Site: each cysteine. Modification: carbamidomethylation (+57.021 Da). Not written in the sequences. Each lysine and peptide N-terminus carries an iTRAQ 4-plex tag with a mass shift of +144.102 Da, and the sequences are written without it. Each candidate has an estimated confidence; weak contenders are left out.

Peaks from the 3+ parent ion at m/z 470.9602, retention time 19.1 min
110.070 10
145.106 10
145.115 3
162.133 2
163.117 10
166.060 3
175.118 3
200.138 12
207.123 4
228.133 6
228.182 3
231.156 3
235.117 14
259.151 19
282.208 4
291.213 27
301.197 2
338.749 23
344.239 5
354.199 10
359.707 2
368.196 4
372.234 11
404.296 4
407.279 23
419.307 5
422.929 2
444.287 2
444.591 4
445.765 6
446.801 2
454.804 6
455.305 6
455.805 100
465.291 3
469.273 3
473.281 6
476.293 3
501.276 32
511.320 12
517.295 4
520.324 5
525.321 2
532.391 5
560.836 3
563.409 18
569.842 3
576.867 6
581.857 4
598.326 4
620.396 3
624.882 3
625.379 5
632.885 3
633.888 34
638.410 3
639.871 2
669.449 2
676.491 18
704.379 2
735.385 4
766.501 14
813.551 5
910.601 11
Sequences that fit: {"NIEPHLKK": "fairly high, 90%"}
PTMs: only the fixed ones | Elemental formula: C56[13C]9H111N16[15N]3O15 | Theoretical neutral mass: 1409.8720 Da | Precursor mass error: -9.4 ppm | Explained intensity: 66% | From protein: Origin recognition complex subunit 5 (ORC5, O43913) | Observed mass: 1409.859 Da | Residues the ladder does not order: none
Fragment annotation: y1 (291.213), y2 (563.409), y2^2 (282.208), y3 (676.491), y3^2 (338.749), y4 (813.551), y4^2 (407.279), y5 (910.601), y5^2 (455.805), y6^2 (520.324), y7^2 (576.867), b1 (259.151), b2 (372.234), b3 (501.276), b4 (598.326), b5 (735.385), b5^2 (368.196), b7^2 (560.836), y6-H2O^2 (511.320), a1 (231.156), a2 (344.239), a3 (473.281), p-NH3^3 (465.291), internal-PH-CO (207.123), internal-PH (235.117), internal-PHLK (620.396), imm H (110.070)

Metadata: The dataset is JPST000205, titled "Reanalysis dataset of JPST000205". Source organism: Homo sapiens. Recorded for this sample: strain: HCT116; material: cells; health: colorectal cancer; itraq mix: metastatic clone (116, 117) vs non-metastatic parent clone (114, 115). Peptides were generated by digestion with trypsin. Instrument | LTQ Orbitrap Velos.